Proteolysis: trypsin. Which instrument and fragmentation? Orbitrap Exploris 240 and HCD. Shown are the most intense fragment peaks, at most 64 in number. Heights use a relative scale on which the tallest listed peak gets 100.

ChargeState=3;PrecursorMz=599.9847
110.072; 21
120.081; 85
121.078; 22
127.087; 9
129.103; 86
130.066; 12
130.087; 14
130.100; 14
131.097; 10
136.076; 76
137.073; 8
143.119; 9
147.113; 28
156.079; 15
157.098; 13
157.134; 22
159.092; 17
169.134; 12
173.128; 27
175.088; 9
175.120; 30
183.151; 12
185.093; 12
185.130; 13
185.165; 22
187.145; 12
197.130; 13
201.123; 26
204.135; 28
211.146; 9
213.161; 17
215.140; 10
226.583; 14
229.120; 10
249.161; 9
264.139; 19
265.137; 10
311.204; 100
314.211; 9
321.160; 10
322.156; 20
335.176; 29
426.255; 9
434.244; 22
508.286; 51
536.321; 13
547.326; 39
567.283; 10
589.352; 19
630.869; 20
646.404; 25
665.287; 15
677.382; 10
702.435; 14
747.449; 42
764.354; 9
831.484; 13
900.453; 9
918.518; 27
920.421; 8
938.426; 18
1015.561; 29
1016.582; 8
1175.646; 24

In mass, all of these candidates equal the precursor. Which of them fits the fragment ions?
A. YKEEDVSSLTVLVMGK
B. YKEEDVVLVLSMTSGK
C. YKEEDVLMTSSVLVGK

A, i.e. YKEEDVSSLTVLVMGK. Match counts for b and y ions: 10 for A, 4 for B and 4 for C.

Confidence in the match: confident
Peaks accounted for:
m/z 129.103: y1-H2O
m/z 130.087: y1-NH3
m/z 136.076: immonium Y
m/z 147.113: y1
m/z 204.135: y2
m/z 314.211: int. LTV
m/z 335.176: y3
m/z 434.244: y4
m/z 547.326: y5
m/z 646.404: y6
m/z 665.287: b5
m/z 747.449: y7
m/z 764.354: b6
m/z 920.421: b8-H2O
m/z 938.426: b8
m/z 1016.582: y10-H2O
Probably mixed in: IAPSELGILMR, 2+, precursor 600.35. Ions: y1 175.120, b2 185.130, y5 589.352, y6 702.435, y7 831.484, y8 918.518, y9 1015.561